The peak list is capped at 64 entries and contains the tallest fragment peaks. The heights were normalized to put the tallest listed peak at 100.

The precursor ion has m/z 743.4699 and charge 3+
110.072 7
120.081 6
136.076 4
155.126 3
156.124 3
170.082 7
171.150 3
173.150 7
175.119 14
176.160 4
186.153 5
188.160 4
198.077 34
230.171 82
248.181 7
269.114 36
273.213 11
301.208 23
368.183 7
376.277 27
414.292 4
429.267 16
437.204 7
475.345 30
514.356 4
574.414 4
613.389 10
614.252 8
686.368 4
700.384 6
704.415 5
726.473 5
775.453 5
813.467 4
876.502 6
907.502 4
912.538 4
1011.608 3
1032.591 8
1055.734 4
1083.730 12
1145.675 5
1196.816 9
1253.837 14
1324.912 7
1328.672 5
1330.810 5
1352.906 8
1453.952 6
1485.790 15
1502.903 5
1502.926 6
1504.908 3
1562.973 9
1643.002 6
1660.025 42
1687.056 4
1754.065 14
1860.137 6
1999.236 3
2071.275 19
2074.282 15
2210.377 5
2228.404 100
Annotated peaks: 376.28 -> y1+ | 475.35 -> y2+ | 704.42 -> y4+ | 775.45 -> y5+ | 876.50 -> y6+ | 1032.59 -> y8+ | 1145.68 -> y9+ | 1502.93 -> y10+ | 1687.06 -> y12+ | 301.21 -> b1+ | 429.27 -> b2+ | 613.39 -> b4+ | 726.47 -> b5+ | 1083.73 -> b6+ | 1196.82 -> b7+ | 1253.84 -> b8+ | 1352.91 -> b9+ | 1453.95 -> b10+ | 1754.07 -> b13+ | 273.21 -> a1+ | 514.36 -> a3+ | 1055.73 -> a6+ | 1324.91 -> a9+ | 2228.40 -> precursor+ | 230.17 -> intact tag
Putative peptide: [+229.1629]-AQIALK[+229.1629]LGVTANDVK[+229.1629]
Conf.: 99%
Elemental formula: C92[13C]12H181N22[15N]3O27 | Calculated monoisotopic mass: 2227.3872 Da | Precursor error: +0.3 ppm | Matched intensity: 55% | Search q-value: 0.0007 | Protein match: Malate dehydrogenase, cytoplasmic (MDH1, P40925) | Residues: 165-179 | Observed mass: 2227.388 Da

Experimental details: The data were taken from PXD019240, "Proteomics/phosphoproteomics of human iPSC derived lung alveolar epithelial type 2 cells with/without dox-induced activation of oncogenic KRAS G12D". The sample was obtained from Homo sapiens. Recorded for this sample: strain: iPSC line with NKX2-1 GFP and SFTPC tdTomato reporters; material: iPSC-derived alveolar epithelial type 2 cells; genotype: doxycycline-inducible KRAS G12D in AAVS1; extract: whole proteome; tmt mix: doxycycline vs vehicle. Digestion protease: trypsin. Acquisition was done on Q Exactive HF-X. Peaks come from MaxQuant's processed lists, in which most multiply charged fragments are given as 1+.